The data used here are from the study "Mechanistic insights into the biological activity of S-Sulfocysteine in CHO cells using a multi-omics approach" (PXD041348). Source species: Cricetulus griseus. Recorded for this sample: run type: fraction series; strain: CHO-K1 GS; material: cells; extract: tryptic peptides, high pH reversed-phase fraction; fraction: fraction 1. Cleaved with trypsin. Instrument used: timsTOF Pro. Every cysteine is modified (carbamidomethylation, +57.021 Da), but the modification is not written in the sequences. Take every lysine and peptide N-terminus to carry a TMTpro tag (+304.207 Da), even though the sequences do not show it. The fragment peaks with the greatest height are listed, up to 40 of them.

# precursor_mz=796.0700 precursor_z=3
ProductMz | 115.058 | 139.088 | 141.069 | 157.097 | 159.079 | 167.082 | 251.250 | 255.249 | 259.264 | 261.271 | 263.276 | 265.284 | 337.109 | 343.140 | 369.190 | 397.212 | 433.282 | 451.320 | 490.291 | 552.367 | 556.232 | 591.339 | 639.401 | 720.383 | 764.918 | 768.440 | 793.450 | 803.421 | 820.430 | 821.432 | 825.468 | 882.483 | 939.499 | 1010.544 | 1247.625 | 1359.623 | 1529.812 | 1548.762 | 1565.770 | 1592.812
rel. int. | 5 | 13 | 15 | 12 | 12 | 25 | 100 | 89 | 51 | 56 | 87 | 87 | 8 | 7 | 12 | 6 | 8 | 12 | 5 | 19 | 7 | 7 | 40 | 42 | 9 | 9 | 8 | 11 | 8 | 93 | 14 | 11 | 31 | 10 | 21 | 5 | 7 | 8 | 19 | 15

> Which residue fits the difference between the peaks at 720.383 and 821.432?
The spacing comes out at 101.049. That corresponds to threonine (T), residue mass 101.048.

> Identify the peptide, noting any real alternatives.
AGGTETPSANGEAGGGESTK
Estimated probability: 99%

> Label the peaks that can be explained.
451.320 is y1 | 490.291 is b3 | 552.367 is y2 | 556.232 is internal PSANGE | 591.339 is b4 | 639.401 is y3 | 720.383 is b5 | 768.440 is y4 | 803.421 is b6-H2O | 821.432 is b6 | 825.468 is y5 | 882.483 is y6 | 939.499 is y7 | 1010.544 is y8 | 1247.625 is b11 | 1359.623 is b12-NH3 | 1565.770 is y14

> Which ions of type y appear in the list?
y1, y2, y3, y4, y5, y6, y7, y8 and y14.